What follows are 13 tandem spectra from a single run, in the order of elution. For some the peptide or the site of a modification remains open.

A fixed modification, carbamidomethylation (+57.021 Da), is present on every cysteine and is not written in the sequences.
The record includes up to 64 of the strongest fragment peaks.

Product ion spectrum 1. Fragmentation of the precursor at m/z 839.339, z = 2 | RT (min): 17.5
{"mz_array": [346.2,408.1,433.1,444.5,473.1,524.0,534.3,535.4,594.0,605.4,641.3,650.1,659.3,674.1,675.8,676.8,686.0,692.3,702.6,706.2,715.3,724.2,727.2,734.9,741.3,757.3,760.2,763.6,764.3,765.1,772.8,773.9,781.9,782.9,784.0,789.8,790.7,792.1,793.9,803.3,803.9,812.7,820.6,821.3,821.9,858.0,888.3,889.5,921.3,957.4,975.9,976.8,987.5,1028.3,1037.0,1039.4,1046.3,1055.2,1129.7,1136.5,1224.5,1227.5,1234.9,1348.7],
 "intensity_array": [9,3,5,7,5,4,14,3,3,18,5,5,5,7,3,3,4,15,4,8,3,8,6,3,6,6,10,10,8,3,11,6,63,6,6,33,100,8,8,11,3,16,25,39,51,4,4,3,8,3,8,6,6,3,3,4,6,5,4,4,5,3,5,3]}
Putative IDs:
  T[Phospho]GSESSQTGASATSGRN, tentative
  TGS[Phospho]ESSQTGASATSGRN, doubtful
  TGSES[Phospho]SQTGASATSGRN, doubtful
Positional isomers that this scan does not fully resolve.
Ion assignments for the first candidate:
y3: 346.2
y4: 433.1
y5: 534.3
y5 isotope: 535.4
y6: 605.4
b7-H3PO4: 659.3
y7: 692.3
b7: 757.3
b8-H3PO4: 760.2
y8: 763.6
b16-H2O^2+: 764.3
p-H3PO4^2+: 790.7
b10-H3PO4: 888.3
b12-H3PO4: 1046.3
y12: 1136.5
b13-H2O: 1227.5

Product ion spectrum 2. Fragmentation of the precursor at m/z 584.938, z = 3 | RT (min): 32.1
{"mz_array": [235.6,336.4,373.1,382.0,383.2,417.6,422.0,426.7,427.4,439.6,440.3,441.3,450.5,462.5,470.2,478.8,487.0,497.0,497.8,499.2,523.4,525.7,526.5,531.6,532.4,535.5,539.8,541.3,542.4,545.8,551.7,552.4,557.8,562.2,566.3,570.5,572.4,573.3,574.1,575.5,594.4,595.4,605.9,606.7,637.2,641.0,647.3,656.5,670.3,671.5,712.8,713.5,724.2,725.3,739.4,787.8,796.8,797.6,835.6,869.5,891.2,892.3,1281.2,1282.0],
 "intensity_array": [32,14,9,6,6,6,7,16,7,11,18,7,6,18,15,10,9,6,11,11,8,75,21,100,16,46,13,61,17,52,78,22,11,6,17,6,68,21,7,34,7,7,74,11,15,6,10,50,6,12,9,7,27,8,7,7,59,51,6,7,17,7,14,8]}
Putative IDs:
  GTPALTSEAAQSS[Phospho]PPTR with an M+2 precursor, confident
Ion assignments:
y4^2+: 235.6
y3: 373.1
y7^2+: 426.7
b5: 440.3
b10^2+: 450.5
y8^2+: 462.5
y4: 470.2
y9^2+: 497.8
b6: 541.3
b6 isotope: 542.4
p-H3PO4^3+: 551.7
b12^2+: 557.8
y10^2+: 562.2
y11^2+: 605.9
y5: 637.2
y12-H2O^2+: 647.3
y12^2+: 656.5
y13^2+: 712.8
y6: 724.2
y6 isotope: 725.3
y15-H2O^2+: 787.8
y15^2+: 796.8

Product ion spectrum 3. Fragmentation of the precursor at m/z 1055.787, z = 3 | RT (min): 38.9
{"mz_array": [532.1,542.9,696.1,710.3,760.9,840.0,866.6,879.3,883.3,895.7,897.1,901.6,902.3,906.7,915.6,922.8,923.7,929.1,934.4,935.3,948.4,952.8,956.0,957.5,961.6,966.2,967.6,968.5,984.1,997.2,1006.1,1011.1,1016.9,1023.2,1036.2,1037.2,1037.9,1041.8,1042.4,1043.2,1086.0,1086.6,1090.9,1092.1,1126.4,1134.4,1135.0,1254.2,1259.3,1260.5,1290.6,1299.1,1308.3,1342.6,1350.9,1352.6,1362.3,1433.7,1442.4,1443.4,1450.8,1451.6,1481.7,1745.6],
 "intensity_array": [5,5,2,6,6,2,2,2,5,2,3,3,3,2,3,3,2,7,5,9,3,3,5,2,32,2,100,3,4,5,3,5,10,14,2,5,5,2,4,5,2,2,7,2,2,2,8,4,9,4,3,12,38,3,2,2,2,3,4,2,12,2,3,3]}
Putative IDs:
  YTPTSPSYSPSSPEYTPAS[Phospho]PKYSPTS[Phospho]PK with an M+1 precursor, doubtful
  YTPTSPSYSPSSPEYTPAS[Phospho]PKYS[Phospho]PTSPK with an M+1 precursor, doubtful
  YTPTSPSYSPSSPEYTPASPKYS[Phospho]PTS[Phospho]PK with an M+1 precursor, doubtful
Positional isomers that this scan does not fully resolve.
Ion assignments for the first candidate:
y9^2+: 542.9
y12^2+: 710.3
y13^2+: 760.9
y25^3+: 935.3
y26-H2O^3+: 961.6
y26^3+: 967.6
p-H3PO4^3+: 1023.2
y19^2+: 1090.9
y23-H3PO4^2+ or y22^2+: 1259.3
y23-H2O^2+: 1299.1
y23^2+: 1308.3
b13: 1352.6
y26^2+: 1450.8
b14: 1481.7

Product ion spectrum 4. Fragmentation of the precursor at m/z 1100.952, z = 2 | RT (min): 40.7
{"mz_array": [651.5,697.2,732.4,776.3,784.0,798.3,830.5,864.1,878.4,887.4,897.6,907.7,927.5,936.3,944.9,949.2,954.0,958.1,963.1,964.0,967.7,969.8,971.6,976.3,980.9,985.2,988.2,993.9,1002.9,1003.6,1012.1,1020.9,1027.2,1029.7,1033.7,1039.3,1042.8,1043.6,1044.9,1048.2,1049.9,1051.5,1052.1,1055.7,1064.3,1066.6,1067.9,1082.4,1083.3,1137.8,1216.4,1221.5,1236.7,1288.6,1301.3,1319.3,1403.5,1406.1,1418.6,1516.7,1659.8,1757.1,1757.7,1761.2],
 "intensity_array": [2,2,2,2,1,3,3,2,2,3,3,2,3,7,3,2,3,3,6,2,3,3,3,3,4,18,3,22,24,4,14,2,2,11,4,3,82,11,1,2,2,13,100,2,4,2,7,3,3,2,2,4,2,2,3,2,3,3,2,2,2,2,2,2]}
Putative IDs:
  ACPDLQLS[Phospho]ATS[Phospho]ISS[Phospho]GPTKK, doubtful
  ACPDLQLS[Phospho]ATS[Phospho]ISSGPT[Phospho]KK, doubtful
  ACPDLQLS[Phospho]ATSIS[Phospho]S[Phospho]GPTKK, doubtful
  ACPDLQLS[Phospho]ATS[Phospho]IS[Phospho]SGPTKK, doubtful
Positional isomers that this scan does not fully resolve.
Ion assignments for the first candidate:
b7: 798.3
y15-H3PO4^2+: 830.5
y8: 897.6
y17^2+: 985.2
b10-H3PO4: 1039.3
p-H3PO4^2+: 1052.1
y9: 1064.3
y12: 1403.5
y13-H3PO4: 1418.6
y15-H3PO4: 1659.8

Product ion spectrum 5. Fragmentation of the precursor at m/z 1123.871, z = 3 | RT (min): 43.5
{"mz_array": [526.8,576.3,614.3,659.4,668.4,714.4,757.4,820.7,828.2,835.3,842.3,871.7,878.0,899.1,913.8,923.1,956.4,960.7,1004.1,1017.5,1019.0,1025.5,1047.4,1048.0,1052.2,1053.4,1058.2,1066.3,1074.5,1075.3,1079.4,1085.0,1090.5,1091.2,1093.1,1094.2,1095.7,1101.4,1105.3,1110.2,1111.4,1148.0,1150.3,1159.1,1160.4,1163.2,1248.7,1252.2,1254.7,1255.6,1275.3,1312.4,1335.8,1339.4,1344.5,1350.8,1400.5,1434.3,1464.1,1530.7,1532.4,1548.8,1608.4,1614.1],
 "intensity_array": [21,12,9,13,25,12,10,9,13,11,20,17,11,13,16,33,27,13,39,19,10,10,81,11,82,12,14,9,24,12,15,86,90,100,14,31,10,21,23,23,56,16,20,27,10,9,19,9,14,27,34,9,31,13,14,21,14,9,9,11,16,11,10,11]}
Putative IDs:
  AQSTNQTQTDSLSPS[Phospho]PNPVSPVPLNNPTSGPR with an M+1 precursor, leaning
  AQSTNQTQTDSLS[Phospho]PSPNPVSPVPLNNPTSGPR with an M+1 precursor, doubtful
Positional isomers that this scan does not fully resolve.
Ion assignments for the first candidate:
y10^2+: 526.8
y11^2+: 576.3
y6: 614.3
y13^2+: 668.4
y8: 842.3
y19^2+: 1004.1
b19^2+: 1017.5
y20^2+: 1047.4
y10 or b20-H2O^2+: 1052.2
p-H3PO4^3+: 1091.2
b22-H3PO4^2+: 1110.2
y22^2+: 1148.0
b22^2+: 1159.1
y12: 1248.7
b12: 1275.3
y13: 1335.8
b13-H2O: 1344.5
y27^2+: 1434.3
b31-H3PO4^2+: 1548.8

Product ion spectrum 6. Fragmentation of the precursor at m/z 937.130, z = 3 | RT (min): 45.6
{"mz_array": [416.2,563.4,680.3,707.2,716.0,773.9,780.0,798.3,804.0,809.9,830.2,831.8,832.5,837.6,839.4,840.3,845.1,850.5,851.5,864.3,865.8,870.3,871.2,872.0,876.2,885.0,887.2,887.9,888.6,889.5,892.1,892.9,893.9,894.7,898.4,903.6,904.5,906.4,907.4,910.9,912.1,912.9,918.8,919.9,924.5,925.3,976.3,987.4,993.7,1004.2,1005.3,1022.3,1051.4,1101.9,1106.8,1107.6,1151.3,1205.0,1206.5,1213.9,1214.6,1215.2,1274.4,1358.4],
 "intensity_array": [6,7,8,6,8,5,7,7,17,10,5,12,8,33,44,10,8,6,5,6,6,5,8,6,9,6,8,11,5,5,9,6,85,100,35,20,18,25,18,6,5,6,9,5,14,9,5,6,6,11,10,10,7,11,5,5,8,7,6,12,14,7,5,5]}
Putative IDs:
  IST[Phospho]PQTNTVPMKPLIS[Phospho]TPPVSSQPK with an M+1 precursor, doubtful
  IST[Phospho]PQTNTVPMKPLIST[Phospho]PPVSSQPK with an M+1 precursor, doubtful
  IS[Phospho]TPQTNTVPMKPLIS[Phospho]TPPVSSQPK with an M+1 precursor, doubtful
  IS[Phospho]TPQTNTVPMKPLIST[Phospho]PPVSSQPK with an M+1 precursor, doubtful
Positional isomers that this scan does not fully resolve.
Ion assignments for the first candidate:
y13^2+: 716.0
y14^2+: 780.0
y22^3+: 809.9
y23-H3PO4^3+: 837.6
y8: 839.4
y8 isotope: 840.3
y16-H3PO4^2+: 845.1
y16^2+: 893.9
b8-NH3: 906.4
b8-NH3 isotope: 907.4
b9-H3PO4: 924.5
b9-H3PO4 isotope: 925.3
b9: 1022.3
y20^2+: 1101.9
y22^2+: 1214.6

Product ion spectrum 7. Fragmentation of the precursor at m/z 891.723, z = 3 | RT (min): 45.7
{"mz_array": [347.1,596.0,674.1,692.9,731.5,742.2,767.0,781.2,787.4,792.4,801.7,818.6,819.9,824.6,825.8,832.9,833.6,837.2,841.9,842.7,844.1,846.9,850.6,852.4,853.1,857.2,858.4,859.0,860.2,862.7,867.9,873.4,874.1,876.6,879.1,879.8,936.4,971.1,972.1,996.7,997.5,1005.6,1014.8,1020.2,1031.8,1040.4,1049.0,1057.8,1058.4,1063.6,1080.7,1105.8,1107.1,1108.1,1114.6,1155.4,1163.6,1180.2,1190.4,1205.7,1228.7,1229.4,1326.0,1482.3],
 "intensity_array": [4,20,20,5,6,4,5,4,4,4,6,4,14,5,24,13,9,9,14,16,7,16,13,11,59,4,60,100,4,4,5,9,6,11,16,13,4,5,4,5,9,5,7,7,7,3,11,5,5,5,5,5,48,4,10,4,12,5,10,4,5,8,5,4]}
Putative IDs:
  TNMLSSS[Phospho]TAS[Phospho]ADRPSSTGSSLDVLK with an M+1 precursor, tentative
  TNMLSSST[Phospho]AS[Phospho]ADRPSSTGSSLDVLK with an M+1 precursor, doubtful
  TNMLSS[Phospho]STAS[Phospho]ADRPSSTGSSLDVLK with an M+1 precursor, doubtful
  TNMLSSS[Phospho]T[Phospho]ASADRPSSTGSSLDVLK with an M+1 precursor, doubtful
Positional isomers that this scan does not fully resolve.
Ion assignments for the first candidate:
b3: 347.1
y12^2+: 596.0
y13^2+: 674.1
b13-H3PO4^2+: 692.9
y14^2+: 731.5
y15^2+: 767.0
y8: 818.6
y23^3+: 819.9
b15^2+: 833.6
y17-H3PO4^2+: 837.2
y16-NH3^2+ or y16-H2O^2+: 841.9
y16^2+: 850.6
p-H3PO4^3+: 859.0
b17-H3PO4^2+: 879.1
y18^2+: 936.4
y19-H3PO4^2+: 971.1
y20-H3PO4^2+: 1014.8
y19^2+: 1020.2
y20^2+: 1063.6
y21^2+: 1107.1
y22-H3PO4^2+: 1114.6
y22^2+: 1163.6
y23-H3PO4^2+: 1180.2
y12: 1190.4
y23^2+: 1229.4

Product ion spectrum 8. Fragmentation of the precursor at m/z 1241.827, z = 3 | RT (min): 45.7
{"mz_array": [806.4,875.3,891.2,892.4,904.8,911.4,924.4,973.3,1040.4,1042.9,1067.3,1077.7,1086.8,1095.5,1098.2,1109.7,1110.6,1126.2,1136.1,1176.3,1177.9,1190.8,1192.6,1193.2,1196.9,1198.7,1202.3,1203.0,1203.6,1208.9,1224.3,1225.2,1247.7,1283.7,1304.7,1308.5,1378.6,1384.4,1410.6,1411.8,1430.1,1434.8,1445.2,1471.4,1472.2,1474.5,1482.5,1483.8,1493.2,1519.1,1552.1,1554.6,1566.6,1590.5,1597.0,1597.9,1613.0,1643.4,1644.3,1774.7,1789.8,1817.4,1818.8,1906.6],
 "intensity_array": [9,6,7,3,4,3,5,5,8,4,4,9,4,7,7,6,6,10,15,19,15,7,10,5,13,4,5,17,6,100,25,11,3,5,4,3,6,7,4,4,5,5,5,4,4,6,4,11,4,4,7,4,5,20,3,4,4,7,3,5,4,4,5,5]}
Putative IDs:
  TTDPDRAPS[Phospho]SS[Phospho]PGVDYVSSGDSTGMSSDWYGPQR with an M+1 precursor, doubtful
  TTDPDRAPSS[Phospho]S[Phospho]PGVDYVSSGDSTGMSSDWYGPQR with an M+1 precursor, doubtful
  TT[Phospho]DPDRAPSSS[Phospho]PGVDYVSSGDSTGMSSDWYGPQR with an M+1 precursor, doubtful
  T[Phospho]TDPDRAPSSS[Phospho]PGVDYVSSGDSTGMSSDWYGPQR with an M+1 precursor, doubtful
Positional isomers that this scan does not fully resolve.
Ion assignments for the first candidate:
y6: 806.4
y19^2+ or b19^2+: 1040.4
b21-H3PO4^2+: 1077.7
y9: 1095.5
b21^2+: 1126.2
y31^3+: 1136.1
y22^2+: 1176.3
p-H3PO4^3+: 1208.9
y23^2+: 1224.3
y12: 1384.4
y13: 1471.4
y27^2+: 1483.8
y28^2+: 1519.1
b29^2+: 1552.1
y29^2+: 1597.0
b31-H3PO4^2+: 1613.0
b33^2+: 1774.7

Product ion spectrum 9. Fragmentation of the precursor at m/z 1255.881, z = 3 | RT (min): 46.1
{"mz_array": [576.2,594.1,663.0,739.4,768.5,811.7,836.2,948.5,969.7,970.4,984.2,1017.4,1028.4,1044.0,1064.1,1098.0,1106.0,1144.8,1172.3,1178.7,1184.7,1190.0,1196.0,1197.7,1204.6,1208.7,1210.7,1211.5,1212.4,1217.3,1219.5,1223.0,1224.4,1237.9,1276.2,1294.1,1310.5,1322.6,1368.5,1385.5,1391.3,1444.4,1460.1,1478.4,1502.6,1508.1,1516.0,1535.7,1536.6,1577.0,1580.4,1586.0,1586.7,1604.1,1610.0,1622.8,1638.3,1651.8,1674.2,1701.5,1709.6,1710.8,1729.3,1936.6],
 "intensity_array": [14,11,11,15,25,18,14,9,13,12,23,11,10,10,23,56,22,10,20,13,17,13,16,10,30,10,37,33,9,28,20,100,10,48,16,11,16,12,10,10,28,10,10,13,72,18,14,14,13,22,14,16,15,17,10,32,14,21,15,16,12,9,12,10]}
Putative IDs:
  SYIVMS[Phospho]PES[Phospho]PVKCSTQTSSPQVLNSSASYAENR with an M+1 precursor, leaning
  SYIVMS[Phospho]PESPVKCS[Phospho]TQTSSPQVLNSSASYAENR with an M+1 precursor, doubtful
  SYIVMS[Phospho]PESPVKCST[Phospho]QTSSPQVLNSSASYAENR with an M+1 precursor, doubtful
Positional isomers that this scan does not fully resolve.
Ion assignments for the first candidate:
b5-H2O: 576.2
b5: 594.1
y6: 739.4
y14^2+: 768.5
y9: 984.2
b17^2+: 1028.4
y20^2+: 1064.1
y10: 1098.0
y31^3+: 1172.3
p-H3PO4^3+: 1223.0
y12: 1310.5
b25-H3PO4^2+: 1385.5
b24^2+: 1391.3
b12 or b26^2+: 1478.4
y27^2+: 1502.6
b28-H3PO4^2+: 1508.1
y14: 1535.7
y14 isotope: 1536.6
y28^2+: 1586.0
y15: 1622.8
y29^2+: 1651.8
b30^2+: 1674.2
y30^2+: 1701.5
y16: 1709.6
y16 isotope: 1710.8

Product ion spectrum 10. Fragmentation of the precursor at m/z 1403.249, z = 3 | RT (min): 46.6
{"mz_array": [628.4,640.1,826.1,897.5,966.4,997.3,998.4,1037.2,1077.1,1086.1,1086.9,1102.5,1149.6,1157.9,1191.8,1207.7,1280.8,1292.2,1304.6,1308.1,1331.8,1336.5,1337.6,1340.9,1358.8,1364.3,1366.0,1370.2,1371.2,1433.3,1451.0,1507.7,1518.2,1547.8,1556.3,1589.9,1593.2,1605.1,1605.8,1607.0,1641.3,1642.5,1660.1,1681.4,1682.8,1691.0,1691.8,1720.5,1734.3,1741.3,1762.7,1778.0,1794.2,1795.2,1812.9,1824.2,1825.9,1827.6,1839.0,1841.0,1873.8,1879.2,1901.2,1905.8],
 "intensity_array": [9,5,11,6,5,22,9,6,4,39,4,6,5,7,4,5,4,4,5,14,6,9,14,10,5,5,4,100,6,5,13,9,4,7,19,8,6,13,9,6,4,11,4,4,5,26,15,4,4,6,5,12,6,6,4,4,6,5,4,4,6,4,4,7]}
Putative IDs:
  ADPQDLADPQDRGDS[Phospho]QDMPS[Phospho]LPGTSDEPIPSGQPVCPR with an M+2 precursor, tentative
  ADPQDLADPQDRGDS[Phospho]QDMPSLPGTS[Phospho]DEPIPSGQPVCPR with an M+2 precursor, doubtful
  ADPQDLADPQDRGDS[Phospho]QDMPSLPGT[Phospho]SDEPIPSGQPVCPR with an M+2 precursor, doubtful
Positional isomers that this scan does not fully resolve.
Ion assignments for the first candidate:
y5: 628.4
b6: 640.1
b8: 826.1
y17^2+: 897.5
y9: 997.3
y9 isotope: 998.4
y20^2+: 1086.1
y21-H3PO4^2+: 1102.5
b21-H3PO4^2+: 1157.9
y11: 1207.7
y12: 1336.5
y36^3+: 1340.9
p-H3PO4^3+: 1370.2
b27-H3PO4^2+: 1451.0
b29-H3PO4^2+: 1556.3
y29-H3PO4^2+: 1593.2
b29^2+: 1605.1
y29^2+: 1642.5
y30^2+: 1691.0
b35-H3PO4^2+: 1839.0

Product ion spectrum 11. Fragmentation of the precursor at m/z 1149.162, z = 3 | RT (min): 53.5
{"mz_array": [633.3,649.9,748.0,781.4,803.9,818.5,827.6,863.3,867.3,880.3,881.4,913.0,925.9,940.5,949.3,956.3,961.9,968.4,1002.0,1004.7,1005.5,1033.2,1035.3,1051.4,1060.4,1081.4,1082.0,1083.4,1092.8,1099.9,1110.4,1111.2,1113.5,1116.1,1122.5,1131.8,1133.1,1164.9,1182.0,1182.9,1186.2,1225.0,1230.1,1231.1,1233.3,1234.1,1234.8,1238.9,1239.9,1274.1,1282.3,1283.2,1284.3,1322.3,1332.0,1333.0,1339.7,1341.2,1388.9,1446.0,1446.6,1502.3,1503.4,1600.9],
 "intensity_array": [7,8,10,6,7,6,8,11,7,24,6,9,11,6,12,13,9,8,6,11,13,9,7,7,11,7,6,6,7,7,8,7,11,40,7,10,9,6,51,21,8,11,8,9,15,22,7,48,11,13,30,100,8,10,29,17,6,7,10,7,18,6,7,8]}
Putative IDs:
  ENPVLDIVSNPEQSAVEQGDSNS[Phospho]S[Phospho]FNEHLK with an M+2 precursor, doubtful
  ENPVLDIVSNPEQSAVEQGDS[Phospho]NSS[Phospho]FNEHLK with an M+2 precursor, doubtful
  ENPVLDIVSNPEQSAVEQGDS[Phospho]NS[Phospho]SFNEHLK with an M+2 precursor, doubtful
  ENPVLDIVSNPEQS[Phospho]AVEQGDSNSS[Phospho]FNEHLK with an M+2 precursor, doubtful
Positional isomers that this scan does not fully resolve.
Ion assignments for the first candidate:
y12^2+: 748.0
b7: 781.4
y14-H3PO4^2+: 827.6
b8: 880.3
b8 isotope: 881.4
y15^2+: 925.9
y16^2+: 961.9
b10: 1081.4
p-H3PO4^3+: 1116.1
y20^2+: 1182.0
y21-H2O^2+: 1230.1
y21^2+: 1238.9
y22^2+: 1282.3
y10: 1322.3
y23^2+: 1332.0
y24^2+: 1388.9
y25^2+: 1446.0
y27-H3PO4^2+: 1503.4

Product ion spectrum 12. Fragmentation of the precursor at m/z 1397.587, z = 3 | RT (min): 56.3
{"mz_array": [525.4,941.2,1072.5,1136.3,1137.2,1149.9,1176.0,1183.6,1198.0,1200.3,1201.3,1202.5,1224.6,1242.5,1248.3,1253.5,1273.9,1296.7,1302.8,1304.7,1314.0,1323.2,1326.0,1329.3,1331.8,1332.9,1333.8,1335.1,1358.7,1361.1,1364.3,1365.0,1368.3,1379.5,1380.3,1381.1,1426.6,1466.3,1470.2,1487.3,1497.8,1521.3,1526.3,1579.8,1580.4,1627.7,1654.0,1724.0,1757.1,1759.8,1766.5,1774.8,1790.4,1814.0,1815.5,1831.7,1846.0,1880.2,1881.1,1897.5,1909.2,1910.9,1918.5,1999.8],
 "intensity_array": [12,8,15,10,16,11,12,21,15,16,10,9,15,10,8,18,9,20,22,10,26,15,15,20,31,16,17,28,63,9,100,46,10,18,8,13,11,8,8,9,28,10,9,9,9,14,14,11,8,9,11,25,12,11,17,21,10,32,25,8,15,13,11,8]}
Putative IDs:
  DAPS[Phospho]REGWTDSDS[Phospho]PEQEEVGDDAELLQCQLQLGTPR with an M+2 precursor, doubtful
  DAPSREGWTDS[Phospho]DS[Phospho]PEQEEVGDDAELLQCQLQLGTPR with an M+2 precursor, doubtful
  DAPSREGWT[Phospho]DSDS[Phospho]PEQEEVGDDAELLQCQLQLGTPR with an M+2 precursor, doubtful
  DAPS[Phospho]REGWTDS[Phospho]DSPEQEEVGDDAELLQCQLQLGTPR with an M+2 precursor, doubtful
Positional isomers that this scan does not fully resolve.
Ion assignments for the first candidate:
y9: 1072.5
y20^2+: 1136.3
y21^2+: 1200.3
b21^2+: 1224.6
y11-NH3 or y33-H2O^3+: 1296.7
y33^3+: 1302.8
y34^3+: 1335.1
y35^3+: 1358.7
p-H3PO4^3+: 1364.3
b12-H2O: 1379.5
b12-H2O isotope: 1380.3
y12: 1426.6
y26^2+: 1497.8
b29-H3PO4^2+: 1654.0
b30^2+: 1759.8
b31-H3PO4^2+: 1774.8
b15: 1790.4
b32^2+: 1880.2
b33^2+: 1909.2
b16: 1918.5

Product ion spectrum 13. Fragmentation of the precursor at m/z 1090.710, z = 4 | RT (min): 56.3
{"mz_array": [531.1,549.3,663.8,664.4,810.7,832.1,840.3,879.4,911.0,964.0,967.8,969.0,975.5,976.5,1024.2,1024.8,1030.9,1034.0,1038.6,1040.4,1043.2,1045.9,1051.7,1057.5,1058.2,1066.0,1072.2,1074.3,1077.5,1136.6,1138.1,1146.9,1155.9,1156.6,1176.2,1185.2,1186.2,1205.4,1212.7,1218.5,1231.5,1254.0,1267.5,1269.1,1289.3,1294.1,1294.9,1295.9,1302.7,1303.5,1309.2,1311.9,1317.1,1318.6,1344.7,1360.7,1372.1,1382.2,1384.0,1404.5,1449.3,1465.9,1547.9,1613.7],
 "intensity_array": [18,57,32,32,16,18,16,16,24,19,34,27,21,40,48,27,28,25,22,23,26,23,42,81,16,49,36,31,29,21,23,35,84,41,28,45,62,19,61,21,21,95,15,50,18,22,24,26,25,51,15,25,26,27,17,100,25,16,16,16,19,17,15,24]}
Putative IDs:
  YIES[Phospho]PLESES[Phospho]PNDSLILEDDSEDFISDNREENQNVR with an M+2 precursor, tentative
  YIES[Phospho]PLESESPNDS[Phospho]LILEDDSEDFISDNREENQNVR with an M+2 precursor, doubtful
  YIES[Phospho]PLES[Phospho]ESPNDSLILEDDSEDFISDNREENQNVR with an M+2 precursor, doubtful
  YIESPLES[Phospho]ES[Phospho]PNDSLILEDDSEDFISDNREENQNVR with an M+2 precursor, doubtful
Positional isomers that this scan does not fully resolve.
Ion assignments for the first candidate:
y16^2+: 976.5
y17^2+: 1034.0
b18-H3PO4^2+: 1040.4
p-H3PO4^4+: 1066.0
y27^3+: 1077.5
b19^2+: 1146.9
y19^2+: 1155.9
y20^2+: 1212.7
a10: 1267.5
y21^2+: 1269.1
b22^2+: 1311.9
y11: 1360.7

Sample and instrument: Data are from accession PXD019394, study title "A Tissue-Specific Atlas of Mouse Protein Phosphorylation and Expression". Sample origin: Mus musculus. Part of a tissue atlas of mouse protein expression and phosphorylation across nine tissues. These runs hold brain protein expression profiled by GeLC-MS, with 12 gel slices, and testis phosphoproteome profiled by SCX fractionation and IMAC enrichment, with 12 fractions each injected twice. Experimental condition: run type: fraction series; material: testis; extract: phosphopeptides, SCX-IMAC enrichment; fraction: 4. Peptides were produced with trypsin as the protease. Instrument used: LTQ Orbitrap. Fragmentation used: CID. Low-resolution MS/MS; allow 0.5 m/z on fragment masses.